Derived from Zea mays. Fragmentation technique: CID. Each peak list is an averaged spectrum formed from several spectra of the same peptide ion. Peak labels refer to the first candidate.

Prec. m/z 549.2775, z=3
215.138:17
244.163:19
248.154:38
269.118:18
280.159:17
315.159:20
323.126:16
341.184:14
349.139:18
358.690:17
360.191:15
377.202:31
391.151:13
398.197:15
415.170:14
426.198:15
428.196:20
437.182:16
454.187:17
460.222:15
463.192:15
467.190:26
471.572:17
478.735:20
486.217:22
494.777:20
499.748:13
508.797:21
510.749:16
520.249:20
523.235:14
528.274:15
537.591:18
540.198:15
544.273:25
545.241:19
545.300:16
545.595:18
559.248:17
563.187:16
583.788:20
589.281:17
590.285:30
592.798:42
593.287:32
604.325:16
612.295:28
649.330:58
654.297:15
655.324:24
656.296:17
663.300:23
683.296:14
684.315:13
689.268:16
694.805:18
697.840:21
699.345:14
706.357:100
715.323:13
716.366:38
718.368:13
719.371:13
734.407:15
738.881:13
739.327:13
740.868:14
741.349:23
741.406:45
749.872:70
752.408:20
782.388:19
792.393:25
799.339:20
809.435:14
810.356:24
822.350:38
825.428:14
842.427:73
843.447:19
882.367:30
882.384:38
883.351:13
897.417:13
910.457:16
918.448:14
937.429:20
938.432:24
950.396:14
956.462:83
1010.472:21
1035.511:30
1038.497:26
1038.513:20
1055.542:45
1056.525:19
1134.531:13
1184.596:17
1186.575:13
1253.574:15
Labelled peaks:
y2 +TK	248.154
y3 +E	377.202
y5 +PD	589.281
y7 +PR	842.427
y8 +N	956.462
y8^2	478.735
y9 +V	1055.542
y9^2	528.274
y10 +E	1184.596
y10^2	592.798
y11^2 +I	649.330
y12^2 +N	706.357
y13^2 +S	749.872
b3 +FSN	349.139
y7-NH3	825.428
y8-H2O	938.432
y9-NH3	1038.513
y10-H2O^2	583.788
y12-NH3^2	697.840
y13-H2O^2	740.868
b9-H2O^2	520.249
b13-H2O^2	741.349
internal SNI	315.159
Candidate: FSNIEVNPRPDETK
Match probability: 0.99
Monoisotopic mass: 1644.8107 Da | Intensity explained: 35% | Bond coverage: 10 of 13